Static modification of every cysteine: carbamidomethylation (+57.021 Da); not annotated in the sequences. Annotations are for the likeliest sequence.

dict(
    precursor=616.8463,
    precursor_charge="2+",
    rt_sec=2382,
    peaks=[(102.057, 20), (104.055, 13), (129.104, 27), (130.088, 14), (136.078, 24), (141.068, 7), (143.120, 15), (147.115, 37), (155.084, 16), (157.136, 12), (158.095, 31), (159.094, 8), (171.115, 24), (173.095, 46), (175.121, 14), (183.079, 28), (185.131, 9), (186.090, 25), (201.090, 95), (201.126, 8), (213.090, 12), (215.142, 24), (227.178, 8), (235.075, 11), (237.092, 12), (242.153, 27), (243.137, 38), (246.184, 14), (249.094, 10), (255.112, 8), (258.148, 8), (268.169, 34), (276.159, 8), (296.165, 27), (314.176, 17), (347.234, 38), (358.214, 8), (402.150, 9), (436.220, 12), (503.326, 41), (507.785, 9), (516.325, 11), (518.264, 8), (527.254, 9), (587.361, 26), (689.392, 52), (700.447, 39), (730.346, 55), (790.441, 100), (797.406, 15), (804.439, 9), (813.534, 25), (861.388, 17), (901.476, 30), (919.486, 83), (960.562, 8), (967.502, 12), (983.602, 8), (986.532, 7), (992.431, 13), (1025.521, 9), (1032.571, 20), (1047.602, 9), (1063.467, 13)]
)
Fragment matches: 104.055 imm M, 129.104 y1-H2O+, 130.088 y1-NH3+, 147.115 y1+, 158.095 a2+, 186.090 b2+, 246.184 y2+, 255.112 b3-H2O+, 402.150 b4-H2O+, 516.325 y5+, 587.361 y6+, 700.447 y7+, 813.534 y8+, 960.562 y9+, 983.602 y10-CH4SO+, 1047.602 y10+
Proposed sequence: NASM[+15.9949]ILAAQAVK
Probability: 0.99
Chemical formula: C52H93N15O17S
Mass error: +15.1 ppm
Intensity explained: 21%
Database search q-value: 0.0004
From protein: Phosphate acyltransferase (plsX, A0AAW9K0L1)
Location: 76-87
Species: Carnobacterium maltaromaticum
Observed mass: 1231.678 Da
Probable co-eluting peptide: EAIETADGVTVK, charge 2, m/z 616.83; its peaks: 201.090 b2+, 314.176 b3+, 347.234 y3+, 503.326 y5+, 689.392 y7+, 790.441 y8+, 919.486 y9+, 1032.571 y10+

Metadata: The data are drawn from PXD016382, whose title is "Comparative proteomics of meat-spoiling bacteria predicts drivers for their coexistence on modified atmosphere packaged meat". The sample: material: bacterial cells; medium: meat simulation medium; time: exponential growth phase. Proteolysis was carried out with trypsin. Precursors were fragmented using HCD; instrument: Q Exactive HF-X.